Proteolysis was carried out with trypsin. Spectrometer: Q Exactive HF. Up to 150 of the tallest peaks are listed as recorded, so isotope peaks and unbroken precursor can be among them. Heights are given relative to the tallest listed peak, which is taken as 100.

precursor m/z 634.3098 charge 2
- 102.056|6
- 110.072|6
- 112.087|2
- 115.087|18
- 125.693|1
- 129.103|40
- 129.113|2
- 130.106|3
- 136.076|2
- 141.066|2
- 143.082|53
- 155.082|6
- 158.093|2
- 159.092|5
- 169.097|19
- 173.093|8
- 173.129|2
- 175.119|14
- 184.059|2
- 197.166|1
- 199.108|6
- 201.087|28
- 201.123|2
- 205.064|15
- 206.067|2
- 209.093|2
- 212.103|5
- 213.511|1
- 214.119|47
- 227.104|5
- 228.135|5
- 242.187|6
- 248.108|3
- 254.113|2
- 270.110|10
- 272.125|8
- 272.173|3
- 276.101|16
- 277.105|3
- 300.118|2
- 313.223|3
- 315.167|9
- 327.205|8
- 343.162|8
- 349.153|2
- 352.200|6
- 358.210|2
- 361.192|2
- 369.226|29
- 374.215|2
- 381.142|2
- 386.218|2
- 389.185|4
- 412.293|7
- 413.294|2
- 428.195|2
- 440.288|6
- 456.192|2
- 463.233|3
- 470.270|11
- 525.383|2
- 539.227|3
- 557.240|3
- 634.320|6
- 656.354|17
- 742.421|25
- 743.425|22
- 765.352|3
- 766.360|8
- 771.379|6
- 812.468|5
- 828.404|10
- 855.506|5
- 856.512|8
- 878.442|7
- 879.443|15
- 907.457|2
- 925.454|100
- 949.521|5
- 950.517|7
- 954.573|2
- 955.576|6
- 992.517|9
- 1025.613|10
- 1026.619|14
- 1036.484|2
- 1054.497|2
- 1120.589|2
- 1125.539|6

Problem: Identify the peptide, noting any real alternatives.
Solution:
#1 AAAEPGDWTPPR	high

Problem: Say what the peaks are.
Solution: 175.119 y1; 272.173 y2; 369.226 y3; 470.270 y4; 656.354 y5; 771.379 y6; 828.404 y7; 925.454 y8; 463.233 y8^2; 1054.497 y9; 1125.539 y10; 143.082 b2; 214.119 b3; 343.162 b4; 158.093 y1-NH3; 352.200 y3-NH3; 1036.484 y9-H2O; 115.087 a2; 315.167 a4; 155.082 internal-PG; 173.093 internal-AE-CO; 199.108 internal-TP; 201.087 internal-AE; 209.093 internal-EP-H2O; 227.104 internal-EP; 254.113 internal-AAE-H2O; 270.110 internal-PGD; 272.125 internal-AAE; 456.192 internal-PGDW; 557.240 internal-PGDWT; 102.056 imm E; 112.087 imm R-NH3; 129.113 imm R; 159.092 imm W

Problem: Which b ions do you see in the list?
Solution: b2, b3 and b4.

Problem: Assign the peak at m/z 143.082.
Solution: m/z 143.082 is due to b2, that is, the first 2 residues (AA), charge 1+.

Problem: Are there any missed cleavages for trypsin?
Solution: No site was missed.

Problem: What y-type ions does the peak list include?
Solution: y1, y2, y3, y4, y5, y6, y7, y8, y9 and y10.